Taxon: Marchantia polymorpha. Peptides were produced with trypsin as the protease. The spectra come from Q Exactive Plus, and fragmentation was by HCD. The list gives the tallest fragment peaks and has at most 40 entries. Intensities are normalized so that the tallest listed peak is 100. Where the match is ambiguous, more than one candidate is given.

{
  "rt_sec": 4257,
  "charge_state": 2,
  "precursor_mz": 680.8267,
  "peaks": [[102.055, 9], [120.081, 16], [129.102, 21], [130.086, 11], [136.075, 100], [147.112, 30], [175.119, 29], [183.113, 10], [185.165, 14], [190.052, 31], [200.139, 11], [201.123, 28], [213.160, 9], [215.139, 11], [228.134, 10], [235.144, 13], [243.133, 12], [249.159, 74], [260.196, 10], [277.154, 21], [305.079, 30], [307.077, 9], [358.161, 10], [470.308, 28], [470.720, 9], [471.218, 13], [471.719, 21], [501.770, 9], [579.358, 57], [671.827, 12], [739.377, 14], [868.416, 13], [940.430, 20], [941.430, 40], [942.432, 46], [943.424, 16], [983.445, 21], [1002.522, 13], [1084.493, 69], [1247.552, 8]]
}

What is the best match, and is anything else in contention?
LYTDEC(+57.02)TAFLK, firm

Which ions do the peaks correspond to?
* 147.112 = y1
* 260.196 = y2
* 739.377 = y6
* 868.416 = y7
* 983.445 = y8
* 1084.493 = y9
* 1247.552 = y10
* 277.154 = b2
* 129.102 = y1-18
* 130.086 = y1-17
* 249.159 = a2
* 671.827 = precursor-18^2
* 102.055 = imm E
* 120.081 = imm F
* 136.075 = imm Y

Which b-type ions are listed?
b2.